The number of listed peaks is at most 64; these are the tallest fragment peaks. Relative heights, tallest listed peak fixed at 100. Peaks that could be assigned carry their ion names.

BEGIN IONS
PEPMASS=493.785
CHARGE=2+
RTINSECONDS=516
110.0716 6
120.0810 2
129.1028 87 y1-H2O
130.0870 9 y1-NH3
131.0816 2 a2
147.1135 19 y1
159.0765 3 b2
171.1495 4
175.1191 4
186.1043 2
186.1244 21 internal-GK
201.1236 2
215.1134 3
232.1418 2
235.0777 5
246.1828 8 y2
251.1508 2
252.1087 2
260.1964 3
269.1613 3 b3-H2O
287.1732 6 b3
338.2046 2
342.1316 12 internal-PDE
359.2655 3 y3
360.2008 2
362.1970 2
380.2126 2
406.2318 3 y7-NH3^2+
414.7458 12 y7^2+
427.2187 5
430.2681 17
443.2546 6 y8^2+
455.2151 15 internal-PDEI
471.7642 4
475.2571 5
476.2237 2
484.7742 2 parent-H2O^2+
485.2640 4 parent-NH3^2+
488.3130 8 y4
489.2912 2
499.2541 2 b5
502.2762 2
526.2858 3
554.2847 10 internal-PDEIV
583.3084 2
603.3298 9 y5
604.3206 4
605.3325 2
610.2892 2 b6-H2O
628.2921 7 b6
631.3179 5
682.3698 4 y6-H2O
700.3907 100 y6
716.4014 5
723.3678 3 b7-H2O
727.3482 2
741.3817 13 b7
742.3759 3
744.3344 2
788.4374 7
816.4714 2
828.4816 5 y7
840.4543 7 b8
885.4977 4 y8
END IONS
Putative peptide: TGKPDEIVK
Certainty: 0.99
Could also be: -
PTMs: none
Chemical formula: C43H75N11O15
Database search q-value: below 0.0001
Taxon: Methanococcus maripaludis
Stretches of unproven order: none

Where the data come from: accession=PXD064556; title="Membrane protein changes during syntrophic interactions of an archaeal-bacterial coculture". Organisms in this study: Nitratidesulfovibrio vulgaris str. Hildenborough and Methanococcus maripaludis S2. Experimental condition: material: whole cells; medium: CCMA medium, anaerobic, 37 °C; time: stationary phase. Digestion protease: trypsin. Precursors were fragmented using HCD; instrument: Orbitrap Exploris 480.